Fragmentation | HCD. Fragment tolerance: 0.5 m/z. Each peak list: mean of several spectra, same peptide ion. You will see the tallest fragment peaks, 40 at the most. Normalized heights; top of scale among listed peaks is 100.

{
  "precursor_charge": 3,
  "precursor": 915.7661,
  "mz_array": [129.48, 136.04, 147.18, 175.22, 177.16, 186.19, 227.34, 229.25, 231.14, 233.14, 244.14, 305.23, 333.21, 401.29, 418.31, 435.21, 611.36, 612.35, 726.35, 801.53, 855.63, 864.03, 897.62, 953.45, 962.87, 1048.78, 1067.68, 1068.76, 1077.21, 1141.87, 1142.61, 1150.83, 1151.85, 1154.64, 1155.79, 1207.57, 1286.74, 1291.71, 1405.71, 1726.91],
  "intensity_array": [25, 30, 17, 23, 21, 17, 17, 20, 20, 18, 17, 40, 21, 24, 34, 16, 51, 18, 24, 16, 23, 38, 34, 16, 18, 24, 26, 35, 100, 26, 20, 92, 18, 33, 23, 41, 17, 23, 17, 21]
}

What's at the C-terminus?
Arginine, symbol R.

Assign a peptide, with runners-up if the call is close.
{"GAGFLFGGNVVSSFNHSNNIDYIC[Carbamidomethyl]R": "99%"}

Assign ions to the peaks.
175.22,y1 +R
611.36,y4 +YIC[Carbamidomethyl]
726.35,y5 +D
953.45,y7 +NI
1067.68,y8 +N
1154.64,y9 +S
1291.71,y10 +H
1405.71,y11 +N
1726.91,y14 +SSF
864.03,y14²⁺
962.87,y16²⁺ +VV
1048.78,y18²⁺ +GN
1077.21,y19²⁺ +G
1150.83,y20²⁺ +F
1207.57,y21²⁺ +L
186.19,b3 +GAG
333.21,b4 +F
1141.87,y20-H2O²⁺
305.23,a4
418.31,a5
136.04,imm. Y
612.35,y4+i
1155.79,y9+i

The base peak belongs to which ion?
The peak at m/z 1077.21 is the ion y19²⁺, which here means the last 19 residues (GGNVVSSFNHSNNIDYICR), charge 2+.

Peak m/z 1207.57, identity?
For m/z 1207.57, the assignment is y21²⁺: the last 21 residues (LFGGNVVSSFNHSNNIDYICR), charge 2+.

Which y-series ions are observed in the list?
y1, y4, y5, y7, y8, y9, y10, y11, y14, y16, y18, y19, y20 and y21.

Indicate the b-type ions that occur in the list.
b3 and b4.